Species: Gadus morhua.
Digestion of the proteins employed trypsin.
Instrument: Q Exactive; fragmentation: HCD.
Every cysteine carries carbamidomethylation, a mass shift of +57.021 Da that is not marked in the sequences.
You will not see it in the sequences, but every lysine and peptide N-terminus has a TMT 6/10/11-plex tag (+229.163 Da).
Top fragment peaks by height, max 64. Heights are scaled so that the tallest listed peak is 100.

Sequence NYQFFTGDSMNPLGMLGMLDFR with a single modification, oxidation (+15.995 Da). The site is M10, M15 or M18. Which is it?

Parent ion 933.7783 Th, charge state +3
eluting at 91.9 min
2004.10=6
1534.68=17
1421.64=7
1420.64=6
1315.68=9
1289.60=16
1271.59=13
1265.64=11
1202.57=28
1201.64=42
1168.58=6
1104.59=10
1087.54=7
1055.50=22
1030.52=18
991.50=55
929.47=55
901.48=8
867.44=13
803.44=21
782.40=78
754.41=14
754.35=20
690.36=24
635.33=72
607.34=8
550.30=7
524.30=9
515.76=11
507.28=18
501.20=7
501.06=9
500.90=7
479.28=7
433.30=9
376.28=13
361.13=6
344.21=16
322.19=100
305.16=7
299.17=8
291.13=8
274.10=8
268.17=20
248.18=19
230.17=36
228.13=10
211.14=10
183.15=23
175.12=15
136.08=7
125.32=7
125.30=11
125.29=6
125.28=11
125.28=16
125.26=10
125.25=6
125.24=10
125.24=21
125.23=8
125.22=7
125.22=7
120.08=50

The site that agrees with y6 at 754.35 and y7 at 867.44 is M18 and not M15. For y6 at 754.35, y9 at 1055.50 and b11 at 1534.68, M18 gives a match and placement on M10 gives none. The modified residue is M18: NYQFFTGDSMNPLGMLGM[Oxidation]LDFR.

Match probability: 0.99
Interpreted peaks:
- 120.08: imm. F
- 136.08: imm. Y
- 175.12: y1
- 183.15: PL-CO internal
- 211.14: PL internal
- 230.17: cleaved tag
- 268.17: PLG internal
- 274.10: TGD internal
- 305.16: y2-NH3
- 322.19: y2
- 344.21: b1
- 361.13: TGDS internal
- 479.28: a2
- 507.28: b2
- 550.30: y4
- 607.34: a3
- 635.33: b3
- 690.36: y6-CH4SO
- 754.35: y6
- 754.41: a4
- 782.40: b4
- 803.44: y7-CH4SO
- 867.44: y7
- 901.48: a5
- 929.47: b5
- 991.50: y9-CH4SO
- 1030.52: b6
- 1055.50: y9
- 1087.54: b7
- 1104.59: y10-CH4SO
- 1168.58: y10
- 1201.64: y11-CH4SO
- 1202.57: b8
- 1265.64: y11
- 1271.59: b9-H2O
- 1289.60: b9
- 1315.68: y12-CH4SO
- 1420.64: b10
- 1421.64: b10 13C
- 1534.68: b11